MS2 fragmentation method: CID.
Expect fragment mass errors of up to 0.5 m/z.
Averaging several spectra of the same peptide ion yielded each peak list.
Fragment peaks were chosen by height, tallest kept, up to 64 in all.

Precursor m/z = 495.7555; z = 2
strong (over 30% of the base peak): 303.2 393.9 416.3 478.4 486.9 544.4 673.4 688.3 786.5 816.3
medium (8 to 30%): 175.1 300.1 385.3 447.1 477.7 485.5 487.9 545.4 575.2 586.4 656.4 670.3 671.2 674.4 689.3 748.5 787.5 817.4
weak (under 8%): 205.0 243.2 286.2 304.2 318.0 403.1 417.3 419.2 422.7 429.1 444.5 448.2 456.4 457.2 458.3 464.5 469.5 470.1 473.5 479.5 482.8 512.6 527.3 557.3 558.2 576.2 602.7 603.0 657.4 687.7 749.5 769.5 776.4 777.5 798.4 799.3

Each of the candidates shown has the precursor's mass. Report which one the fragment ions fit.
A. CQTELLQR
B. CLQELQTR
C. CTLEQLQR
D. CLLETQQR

C, CTLEQLQR.

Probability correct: 0.99
Identified fragments: 175.1: y1 | 205.0: b2 | 286.2: y2-NH3 | 300.1: b3-H2O | 303.2: y2 | 393.9: y6++ | 416.3: y3 | 417.3: y3 isotope | 419.2: a4 | 429.1: b4-H2O | 447.1: b4 | 448.2: b4 isotope | 486.9: precursor-H2O++ | 527.3: y4-NH3 | 544.4: y4 | 545.4: y4 isotope | 557.3: b5-H2O | 575.2: b5 | 576.2: b5 isotope | 656.4: y5-NH3 | 657.4: y5-NH3 isotope | 670.3: b6-H2O | 673.4: y5 | 674.4: y5 isotope | 688.3: b6 | 689.3: b6 isotope | 769.5: y6-NH3 | 786.5: y6 | 787.5: y6 isotope | 798.4: b7-H2O | 799.3: b7-NH3 | 816.3: b7 | 817.4: b7 isotope